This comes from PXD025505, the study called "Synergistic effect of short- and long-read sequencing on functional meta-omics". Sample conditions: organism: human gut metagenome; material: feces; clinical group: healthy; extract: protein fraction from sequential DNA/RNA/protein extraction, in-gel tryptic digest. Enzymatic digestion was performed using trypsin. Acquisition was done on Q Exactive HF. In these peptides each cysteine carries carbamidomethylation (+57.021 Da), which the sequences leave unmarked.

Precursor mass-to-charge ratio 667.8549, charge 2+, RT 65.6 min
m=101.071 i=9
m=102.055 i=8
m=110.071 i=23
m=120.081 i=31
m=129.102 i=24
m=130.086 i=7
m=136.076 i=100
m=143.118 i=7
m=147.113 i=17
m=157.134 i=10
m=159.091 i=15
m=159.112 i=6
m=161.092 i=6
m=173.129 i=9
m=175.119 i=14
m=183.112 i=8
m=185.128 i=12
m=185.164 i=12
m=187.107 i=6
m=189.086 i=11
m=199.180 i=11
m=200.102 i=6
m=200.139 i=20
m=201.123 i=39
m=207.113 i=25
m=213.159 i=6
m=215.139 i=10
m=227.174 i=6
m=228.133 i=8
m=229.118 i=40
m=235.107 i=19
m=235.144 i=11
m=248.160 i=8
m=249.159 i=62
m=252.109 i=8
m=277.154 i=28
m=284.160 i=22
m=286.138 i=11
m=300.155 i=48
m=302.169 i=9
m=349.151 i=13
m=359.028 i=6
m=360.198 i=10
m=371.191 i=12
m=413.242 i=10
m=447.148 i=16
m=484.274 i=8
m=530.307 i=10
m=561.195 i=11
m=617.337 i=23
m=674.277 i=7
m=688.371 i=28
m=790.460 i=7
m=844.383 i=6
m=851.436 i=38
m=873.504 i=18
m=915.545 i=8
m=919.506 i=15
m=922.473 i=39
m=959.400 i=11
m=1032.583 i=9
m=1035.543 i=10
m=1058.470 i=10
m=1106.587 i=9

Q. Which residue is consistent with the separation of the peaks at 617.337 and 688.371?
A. Gap of 71.034 observed, consistent with residue mass 71.037 for alanine (A).

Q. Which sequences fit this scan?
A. DIALAYASGIGAGR (prob. 0.99)

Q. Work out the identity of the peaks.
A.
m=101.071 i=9 n/a
m=102.055 i=8 n/a
m=110.071 i=23 n/a
m=120.081 i=31 n/a
m=129.102 i=24 n/a
m=130.086 i=7 n/a
m=136.076 i=100 imm. Y
m=143.118 i=7 n/a
m=147.113 i=17 n/a
m=157.134 i=10 IA-CO internal
m=159.091 i=15 n/a
m=159.112 i=6 n/a
m=161.092 i=6 n/a
m=173.129 i=9 n/a
m=175.119 i=14 y1
m=183.112 i=8 n/a
m=185.128 i=12 IA internal
m=185.164 i=12 n/a
m=187.107 i=6 n/a
m=189.086 i=11 n/a
m=199.180 i=11 n/a
m=200.102 i=6 n/a
m=200.139 i=20 n/a
m=201.123 i=39 a2
m=207.113 i=25 AY-CO internal
m=213.159 i=6 n/a
m=215.139 i=10 n/a
m=227.174 i=6 n/a
m=228.133 i=8 GIG internal
m=229.118 i=40 b2
m=235.107 i=19 AY internal
m=235.144 i=11 n/a
m=248.160 i=8 n/a
m=249.159 i=62 n/a
m=252.109 i=8 n/a
m=277.154 i=28 n/a
m=284.160 i=22 n/a
m=286.138 i=11 n/a
m=300.155 i=48 b3
m=302.169 i=9 n/a
m=349.151 i=13 n/a
m=359.028 i=6 n/a
m=360.198 i=10 y4
m=371.191 i=12 n/a
m=413.242 i=10 b4
m=447.148 i=16 n/a
m=484.274 i=8 b5
m=530.307 i=10 y6
m=561.195 i=11 n/a
m=617.337 i=23 y7
m=674.277 i=7 n/a
m=688.371 i=28 y8
m=790.460 i=7 n/a
m=844.383 i=6 n/a
m=851.436 i=38 y9
m=873.504 i=18 n/a
m=915.545 i=8 n/a
m=919.506 i=15 n/a
m=922.473 i=39 y10
m=959.400 i=11 n/a
m=1032.583 i=9 n/a
m=1035.543 i=10 n/a
m=1058.470 i=10 n/a
m=1106.587 i=9 y12

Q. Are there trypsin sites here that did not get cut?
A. The peptide contains none.

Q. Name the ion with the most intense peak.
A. m/z 136.076 is imm. Y: the immonium ion of tyrosine.

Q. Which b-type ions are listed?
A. b2, b3, b4 and b5.

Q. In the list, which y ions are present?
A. y1, y4, y6, y7, y8, y9, y10 and y12.